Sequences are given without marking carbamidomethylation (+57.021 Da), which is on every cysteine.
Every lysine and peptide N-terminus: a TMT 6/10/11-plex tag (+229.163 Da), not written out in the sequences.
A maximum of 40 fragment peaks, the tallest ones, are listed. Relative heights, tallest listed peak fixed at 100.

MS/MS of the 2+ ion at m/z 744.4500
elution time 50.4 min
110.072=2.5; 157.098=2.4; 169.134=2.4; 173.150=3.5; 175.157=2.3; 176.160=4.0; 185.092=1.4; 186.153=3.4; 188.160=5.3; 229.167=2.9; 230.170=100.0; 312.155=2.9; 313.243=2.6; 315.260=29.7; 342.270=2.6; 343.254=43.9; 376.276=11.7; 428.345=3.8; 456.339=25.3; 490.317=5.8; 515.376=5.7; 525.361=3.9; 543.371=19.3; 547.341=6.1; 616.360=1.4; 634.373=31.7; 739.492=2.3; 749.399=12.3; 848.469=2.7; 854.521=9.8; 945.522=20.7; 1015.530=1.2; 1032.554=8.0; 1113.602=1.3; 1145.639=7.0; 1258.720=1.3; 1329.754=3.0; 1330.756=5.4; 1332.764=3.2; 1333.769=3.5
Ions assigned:
230.170  intact tag
343.254  b1
634.373  y4
315.260  a1
456.339  b2
945.522  y7
543.371  b3
749.399  y5
376.276  y1
854.521  b6
1032.554  y8
1145.639  y9
547.341  y3
490.317  y2
515.376  a3
525.361  b3-H2O
428.345  a2
312.155  internal-PVD
848.469  y6
157.098  internal-SP-CO
739.492  b5
185.092  internal-SP
616.360  y4-H2O
1015.530  y8-NH3
Putative peptide: ILSPVDSGNK
Chance of being right: 99%
Modifications: only the fixed ones
Calculated monoisotopic mass: 1486.8761 Da
Precursor mass error: +6.3 ppm
Intensity explained: 88%
Backbone bonds with an ion: 9 of 9
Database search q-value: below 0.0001
Protein's organism: Mus musculus
Measured neutral mass: 1486.885 Da
Order taken from the database: none

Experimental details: This one is from Mus musculus. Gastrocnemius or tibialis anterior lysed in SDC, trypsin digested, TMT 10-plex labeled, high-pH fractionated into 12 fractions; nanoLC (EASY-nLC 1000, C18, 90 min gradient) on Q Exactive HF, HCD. Experimental condition: material: skeletal muscle. Peptides were generated by digestion with trypsin. Data acquired on Q Exactive HF.